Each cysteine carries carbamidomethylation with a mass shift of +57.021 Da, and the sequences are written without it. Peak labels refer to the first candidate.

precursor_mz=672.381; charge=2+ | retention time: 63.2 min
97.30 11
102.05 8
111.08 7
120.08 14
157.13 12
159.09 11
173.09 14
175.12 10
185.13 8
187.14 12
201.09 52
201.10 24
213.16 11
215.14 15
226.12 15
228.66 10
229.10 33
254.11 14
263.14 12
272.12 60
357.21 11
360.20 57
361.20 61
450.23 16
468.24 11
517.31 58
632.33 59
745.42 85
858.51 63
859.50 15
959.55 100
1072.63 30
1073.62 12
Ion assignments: 175.12 y1 | 517.31 y5 | 632.33 y6 | 745.42 y7 | 858.51 y8 | 959.55 y9 | 1072.63 y10 | 201.09 b2 | 272.12 b3 | 254.11 b3-H2O | 468.24 b5-H2O | 102.05 a1 | 173.09 a2 | 157.13 AL-CO internal | 185.13 AL internal | 187.14 LT-CO internal | 215.14 LT internal | 357.21 AALT internal
Putative peptide: EAALTLIDAALSR
Confidence: 99%
Modifications: none
Chemical formula: C58H102N16O20
Bond coverage: 8 of 12
Protein match: 16S rRNA m5C methyltransferase RsmB (rsmB, A0A0H3C582)
Taxon: Caulobacter vibrioides

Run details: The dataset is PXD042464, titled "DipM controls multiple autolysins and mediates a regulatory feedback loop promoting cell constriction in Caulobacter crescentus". The sample analysed here came from Caulobacter vibrioides. The study maps protein interaction partners of the cell-division regulator DipM and its autolysin targets in Caulobacter crescentus by crosslinking co-immunoprecipitation and mass spectrometry. These runs belong to the SdpA-FLAG bait experiment, in which the FLAG-tagged lytic transglycosylase SdpA is compared with an untagged SdpA control strain. The sample: strain: NA1000 derivative; material: cells; extract: anti-FLAG co-immunoprecipitation after formaldehyde crosslinking. The proteins underwent trypsin digestion. Measured on Q Exactive Plus (HCD).